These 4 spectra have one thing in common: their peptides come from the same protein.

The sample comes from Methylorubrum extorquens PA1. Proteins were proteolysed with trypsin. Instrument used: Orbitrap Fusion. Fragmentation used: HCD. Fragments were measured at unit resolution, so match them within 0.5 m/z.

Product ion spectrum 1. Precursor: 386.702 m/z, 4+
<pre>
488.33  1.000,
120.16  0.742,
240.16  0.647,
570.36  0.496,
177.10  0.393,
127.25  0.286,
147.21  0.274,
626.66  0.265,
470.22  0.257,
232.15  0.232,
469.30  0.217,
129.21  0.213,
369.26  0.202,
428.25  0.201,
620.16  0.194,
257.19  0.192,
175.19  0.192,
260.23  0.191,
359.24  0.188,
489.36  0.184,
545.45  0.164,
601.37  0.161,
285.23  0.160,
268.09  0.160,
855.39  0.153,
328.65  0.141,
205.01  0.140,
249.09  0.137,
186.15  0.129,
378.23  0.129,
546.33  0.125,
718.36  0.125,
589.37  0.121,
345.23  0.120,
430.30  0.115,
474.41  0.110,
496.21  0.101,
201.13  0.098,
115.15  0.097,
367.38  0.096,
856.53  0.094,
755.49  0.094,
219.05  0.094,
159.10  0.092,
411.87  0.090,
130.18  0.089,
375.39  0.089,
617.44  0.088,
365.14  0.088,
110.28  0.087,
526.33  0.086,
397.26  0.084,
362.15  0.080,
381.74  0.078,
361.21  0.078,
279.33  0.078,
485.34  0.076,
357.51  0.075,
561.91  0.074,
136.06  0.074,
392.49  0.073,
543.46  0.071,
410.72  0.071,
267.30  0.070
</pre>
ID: TGFVGKVHEDELGR [99%]
Assigned peaks:
| m/z | ion |
|---|---|
| 175.19 | y1 |
| 232.15 | y2 |
| 474.41 | y4 |
| 589.37 | y5 |
| 718.36 | y6 |
| 855.39 | y7 |
| 428.25 | y7^2 |
| 570.36 | y10^2 |
| 620.16 | y11^2 |
| 159.10 | b2 |
| 345.23 | y3 or b7^2 |
| 110.28 | Imm-H |
| 120.16 | Imm-F |
| 856.53 | y7+i |

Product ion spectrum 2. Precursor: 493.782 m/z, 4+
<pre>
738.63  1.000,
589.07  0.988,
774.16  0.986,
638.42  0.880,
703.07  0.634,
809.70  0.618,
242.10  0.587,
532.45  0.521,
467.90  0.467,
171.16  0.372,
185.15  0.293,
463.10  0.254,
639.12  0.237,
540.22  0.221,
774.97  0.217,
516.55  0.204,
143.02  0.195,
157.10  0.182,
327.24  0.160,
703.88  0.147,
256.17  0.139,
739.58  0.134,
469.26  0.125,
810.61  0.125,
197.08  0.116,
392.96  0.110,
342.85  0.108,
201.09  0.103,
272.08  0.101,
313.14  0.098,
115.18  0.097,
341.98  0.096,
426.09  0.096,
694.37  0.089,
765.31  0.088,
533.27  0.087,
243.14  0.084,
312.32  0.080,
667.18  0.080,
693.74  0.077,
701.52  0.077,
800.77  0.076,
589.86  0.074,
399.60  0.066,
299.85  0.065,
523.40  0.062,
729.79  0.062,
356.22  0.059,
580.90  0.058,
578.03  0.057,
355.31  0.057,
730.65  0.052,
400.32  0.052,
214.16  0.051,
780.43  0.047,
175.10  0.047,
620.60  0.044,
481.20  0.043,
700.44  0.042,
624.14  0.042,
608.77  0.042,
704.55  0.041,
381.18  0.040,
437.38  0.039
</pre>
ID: LGALAAAEVIEHIGARPQR [99%]
Assigned peaks:
| m/z | ion |
|---|---|
| 175.10 | y1 |
| 400.32 | y3 |
| 342.85 | y6^2 |
| 467.90 | y8^2 |
| 532.45 | y9^2 |
| 589.07 | y10^2 |
| 638.42 | y11^2 |
| 703.07 | y12^2 |
| 738.63 | y13^2 |
| 774.16 | y14^2 |
| 516.55 | y14^3 |
| 809.70 | y15^2 |
| 171.16 | b2 |
| 242.10 | b3 |
| 355.31 | b4 |
| 157.10 | y1-18 |
| 780.43 | y7-17 |
| 143.02 | a2 |
| 214.16 | a3 |
| 327.24 | a4 |
| 426.09 | b5 or y11^3 |
| 469.26 | y12^3 or a6 |
| 540.22 | y15^3 or a7 |

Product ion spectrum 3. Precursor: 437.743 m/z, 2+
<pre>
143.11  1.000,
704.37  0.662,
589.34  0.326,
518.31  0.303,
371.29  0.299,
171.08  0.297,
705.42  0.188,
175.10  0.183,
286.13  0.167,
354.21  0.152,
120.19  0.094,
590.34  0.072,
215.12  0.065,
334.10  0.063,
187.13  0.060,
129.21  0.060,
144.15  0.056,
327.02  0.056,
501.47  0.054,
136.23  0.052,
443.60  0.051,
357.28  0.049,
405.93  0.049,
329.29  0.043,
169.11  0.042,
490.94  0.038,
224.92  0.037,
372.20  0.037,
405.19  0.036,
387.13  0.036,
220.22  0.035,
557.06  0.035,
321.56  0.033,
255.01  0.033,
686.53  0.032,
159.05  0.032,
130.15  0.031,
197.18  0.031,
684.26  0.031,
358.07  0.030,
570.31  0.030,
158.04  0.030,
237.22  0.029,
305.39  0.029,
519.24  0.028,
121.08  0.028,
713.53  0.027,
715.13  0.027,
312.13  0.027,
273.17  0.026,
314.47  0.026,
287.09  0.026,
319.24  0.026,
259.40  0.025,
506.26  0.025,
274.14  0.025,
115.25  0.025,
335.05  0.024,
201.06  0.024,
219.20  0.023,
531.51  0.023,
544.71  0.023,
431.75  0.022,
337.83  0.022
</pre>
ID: AVDAFPVR [99%]
Assigned peaks:
| m/z | ion |
|---|---|
| 175.10 | y1 |
| 274.14 | y2 |
| 371.29 | y3 |
| 518.31 | y4 |
| 589.34 | y5 |
| 704.37 | y6 |
| 171.08 | b2 |
| 286.13 | b3 |
| 158.04 | y1-17 |
| 354.21 | y3-17 |
| 143.11 | a2 |
| 120.19 | Imm-F |
| 372.20 | y3+i |
| 519.24 | y4+i |
| 590.34 | y5+i |
| 705.42 | y6+i |

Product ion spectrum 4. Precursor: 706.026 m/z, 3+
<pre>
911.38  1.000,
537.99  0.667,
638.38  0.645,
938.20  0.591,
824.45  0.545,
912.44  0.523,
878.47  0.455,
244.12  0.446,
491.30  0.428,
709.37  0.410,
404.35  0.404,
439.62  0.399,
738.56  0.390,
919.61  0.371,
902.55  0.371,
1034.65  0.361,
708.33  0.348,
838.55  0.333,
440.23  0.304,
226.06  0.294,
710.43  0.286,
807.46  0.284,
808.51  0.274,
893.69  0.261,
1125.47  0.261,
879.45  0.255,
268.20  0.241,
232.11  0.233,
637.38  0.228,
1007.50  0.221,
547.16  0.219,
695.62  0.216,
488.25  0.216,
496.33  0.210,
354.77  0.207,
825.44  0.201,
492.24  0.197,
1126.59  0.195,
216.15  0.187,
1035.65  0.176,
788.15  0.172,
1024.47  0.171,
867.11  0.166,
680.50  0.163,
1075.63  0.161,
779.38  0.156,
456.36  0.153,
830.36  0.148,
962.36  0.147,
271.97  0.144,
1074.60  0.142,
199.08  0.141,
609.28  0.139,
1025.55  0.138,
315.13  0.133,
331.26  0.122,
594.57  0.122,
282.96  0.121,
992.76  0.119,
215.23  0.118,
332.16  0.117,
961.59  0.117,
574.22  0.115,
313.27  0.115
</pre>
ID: VAHSAGNAVALTLSDAFC[Carbamidomethyl]VGR [99%]
Assigned peaks:
| m/z | ion |
|---|---|
| 232.11 | y2 |
| 331.26 | y3 |
| 491.30 | y4 |
| 638.38 | y5 |
| 709.37 | y6 |
| 824.45 | y7 |
| 911.38 | y8 |
| 456.36 | y8^2 |
| 1024.47 | y9 |
| 1125.47 | y10 |
| 637.38 | b7 |
| 708.33 | b8 |
| 354.77 | b8^2 |
| 807.46 | b9 |
| 404.35 | b9^2 |
| 878.47 | b10 |
| 439.62 | b10^2 |
| 496.33 | b11^2 |
| 547.16 | b12^2 |
| 893.69 | b18^2 |
| 313.27 | y3-18 |
| 1007.50 | y9-17 |
| 1074.60 | b12-18 |
| 537.99 | b12-18^2 |
| 594.57 | b13-18^2 |
| 825.44 | y7+i |
| 879.45 | b10+i |
| 912.44 | y8+i |
| 1025.55 | y9+i |
| 1126.59 | y10+i |

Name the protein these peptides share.
Adenosine kinase (BK022_13395, A0A1S1P509).

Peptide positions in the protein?
TGFVGKVHEDELGR (76-89), VAHSAGNAVALTLSDAFCVGR (176-196), AVDAFPVR (268-275), LGALAAAEVIEHIGARPQR (307-325).

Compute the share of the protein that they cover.
Residues covered: 62; residues in the protein: 337; coverage: 18%.